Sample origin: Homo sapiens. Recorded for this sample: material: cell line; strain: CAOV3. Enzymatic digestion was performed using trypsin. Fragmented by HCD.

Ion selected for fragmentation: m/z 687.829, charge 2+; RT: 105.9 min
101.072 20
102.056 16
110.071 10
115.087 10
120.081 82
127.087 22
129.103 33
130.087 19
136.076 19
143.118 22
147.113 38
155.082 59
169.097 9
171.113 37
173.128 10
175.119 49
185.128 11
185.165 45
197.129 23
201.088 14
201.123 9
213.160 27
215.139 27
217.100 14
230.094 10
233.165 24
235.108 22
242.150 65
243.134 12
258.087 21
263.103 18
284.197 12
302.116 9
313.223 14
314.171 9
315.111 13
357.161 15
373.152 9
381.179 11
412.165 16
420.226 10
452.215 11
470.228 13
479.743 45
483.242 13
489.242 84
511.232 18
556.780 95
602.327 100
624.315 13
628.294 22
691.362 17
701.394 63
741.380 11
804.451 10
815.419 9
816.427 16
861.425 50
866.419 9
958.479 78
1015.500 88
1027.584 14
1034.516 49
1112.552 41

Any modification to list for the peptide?
Yes, the peptide is modified: carbamidomethylation on C6.

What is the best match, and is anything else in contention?
FDPGPC(+57.02)VLGQER
Confidence: 99%

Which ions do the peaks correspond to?
Q immonium at 101.07, E immonium at 102.06, F immonium at 120.08, int. PG-CO at 127.09, int. LG-CO at 143.12, int. PG at 155.08, int. LG at 171.11, y1 at 175.12, int. VL-CO at 185.17, int. VL at 213.16, a2 at 235.11, b2 at 263.10, int. GPC(+57.02) at 315.11, int. PC(+57.02)V at 357.16, int. PGPC(+57.02) at 412.17, y8(2+) at 479.74, y4 at 489.24, int. PGPC(+57.02)V at 511.23, y10(2+) at 556.78, y5 at 602.33, int. PGPC(+57.02)VL at 624.32, y6 at 701.39, y7 at 861.43, y8 at 958.48, y9 at 1015.50, y10 at 1112.55

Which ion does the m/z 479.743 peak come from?
That peak, m/z 479.743, is y8(2+): the last 8 residues (PCVLGQER), charge 2+.